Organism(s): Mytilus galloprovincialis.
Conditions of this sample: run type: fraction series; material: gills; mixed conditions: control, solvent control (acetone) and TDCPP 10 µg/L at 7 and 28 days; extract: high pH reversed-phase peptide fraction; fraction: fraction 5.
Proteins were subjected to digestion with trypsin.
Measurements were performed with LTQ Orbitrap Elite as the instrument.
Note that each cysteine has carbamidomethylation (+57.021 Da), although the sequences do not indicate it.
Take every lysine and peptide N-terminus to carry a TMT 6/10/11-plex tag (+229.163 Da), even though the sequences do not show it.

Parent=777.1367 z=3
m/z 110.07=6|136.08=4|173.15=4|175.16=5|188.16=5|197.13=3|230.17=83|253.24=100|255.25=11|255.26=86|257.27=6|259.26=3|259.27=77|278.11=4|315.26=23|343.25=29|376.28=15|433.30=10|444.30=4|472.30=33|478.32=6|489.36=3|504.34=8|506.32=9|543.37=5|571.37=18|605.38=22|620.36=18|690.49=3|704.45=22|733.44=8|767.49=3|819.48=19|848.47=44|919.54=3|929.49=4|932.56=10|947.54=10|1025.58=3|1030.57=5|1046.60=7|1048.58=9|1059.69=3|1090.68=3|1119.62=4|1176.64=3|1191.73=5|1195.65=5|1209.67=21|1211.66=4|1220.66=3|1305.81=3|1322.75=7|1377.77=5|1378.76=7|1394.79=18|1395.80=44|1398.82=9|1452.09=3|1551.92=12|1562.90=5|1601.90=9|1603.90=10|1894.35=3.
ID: LEVPVGSNLTEDKIK (confidence 99%)
Mods: only the fixed ones
Formula: C96[13C]12H184N21[15N]3O31
Calculated mass: 2328.3873 Da
Precursor mass error: +0.4 ppm
Intensity explained: 25%
Backbone bonds with an ion: 9 of 14
Protein: ATP-citrate synthase (MGAL_10B008351, A0A8B6DV70)
Location: 148-162
Protein's organism: Mytilus galloprovincialis
Annotated peaks:
| m/z | ion |
|---|---|
| 230.17 | cleaved tag |
| 315.26 | a1 |
| 343.25 | b1 |
| 376.28 | y1 |
| 444.30 | a2 |
| 472.30 | b2 |
| 489.36 | y2 |
| 543.37 | a3 |
| 571.37 | b3 |
| 767.49 | b5 |
| 1025.58 | b8 |
| 1090.68 | y5 |
| 1191.73 | y6 |
| 1562.90 | y10 |